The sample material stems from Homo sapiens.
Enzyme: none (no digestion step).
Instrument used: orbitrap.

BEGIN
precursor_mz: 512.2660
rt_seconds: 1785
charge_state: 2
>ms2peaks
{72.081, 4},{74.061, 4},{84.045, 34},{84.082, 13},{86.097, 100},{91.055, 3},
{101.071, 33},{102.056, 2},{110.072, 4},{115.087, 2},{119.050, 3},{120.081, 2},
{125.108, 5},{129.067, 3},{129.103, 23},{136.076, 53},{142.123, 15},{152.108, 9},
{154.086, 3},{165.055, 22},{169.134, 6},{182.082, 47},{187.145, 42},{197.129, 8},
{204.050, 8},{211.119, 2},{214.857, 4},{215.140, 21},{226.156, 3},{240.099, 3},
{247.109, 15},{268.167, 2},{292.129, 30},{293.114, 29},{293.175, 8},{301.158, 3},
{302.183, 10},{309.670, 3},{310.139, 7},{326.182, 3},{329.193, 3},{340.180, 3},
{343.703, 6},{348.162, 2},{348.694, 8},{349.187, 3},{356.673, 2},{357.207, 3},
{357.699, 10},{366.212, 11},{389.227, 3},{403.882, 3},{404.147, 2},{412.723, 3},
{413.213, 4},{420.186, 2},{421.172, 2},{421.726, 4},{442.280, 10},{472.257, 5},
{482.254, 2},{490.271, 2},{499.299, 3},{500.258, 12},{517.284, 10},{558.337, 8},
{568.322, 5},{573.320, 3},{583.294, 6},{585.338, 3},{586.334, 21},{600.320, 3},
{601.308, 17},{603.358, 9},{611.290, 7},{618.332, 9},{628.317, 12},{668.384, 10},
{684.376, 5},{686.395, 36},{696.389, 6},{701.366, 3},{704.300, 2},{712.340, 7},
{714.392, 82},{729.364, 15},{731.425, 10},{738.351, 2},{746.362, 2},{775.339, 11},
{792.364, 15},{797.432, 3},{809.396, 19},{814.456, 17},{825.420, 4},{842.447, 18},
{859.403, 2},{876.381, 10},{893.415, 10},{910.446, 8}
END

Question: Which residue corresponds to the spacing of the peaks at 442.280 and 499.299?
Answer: The step is 57.019; glycine (G) has residue mass 57.021 and matches it.

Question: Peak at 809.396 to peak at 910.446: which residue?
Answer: gap=101.050; residue=threonine (T); residue mass=101.048

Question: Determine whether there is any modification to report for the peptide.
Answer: Nope.

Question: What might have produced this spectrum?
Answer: LTARGSQQY - secure, 99%

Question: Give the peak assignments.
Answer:
74.061  imm. T
84.045  imm. Q-NH3
86.097  imm. L/I
101.071  imm. Q
136.076  imm. Y
182.082  y1
187.145  a2
197.129  b2-H2O
215.140  b2
268.167  b3-H2O
292.129  y2-H2O
293.114  y2-NH3
310.139  y2
329.193  internal TAR
348.694  b7-H2O++
349.187  b7-NH3++
357.699  b7++
412.723  b8-H2O++
413.213  b8-NH3++
420.186  y3-H2O
421.172  y3-NH3
421.726  b8++
442.280  b4
499.299  b5
558.337  a6
568.322  b6-H2O
586.334  b6
686.395  a7
696.389  b7-H2O
714.392  b7
738.351  y6
792.364  y7-NH3
809.396  y7
814.456  a8
825.420  b8-NH3
842.447  b8
893.415  y8-NH3
910.446  y8

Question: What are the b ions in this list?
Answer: b2, b4, b5, b6, b7 and b8.

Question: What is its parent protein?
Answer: Tubulin beta-3 chain (TUBB3, Q13509), residues 273 to 281.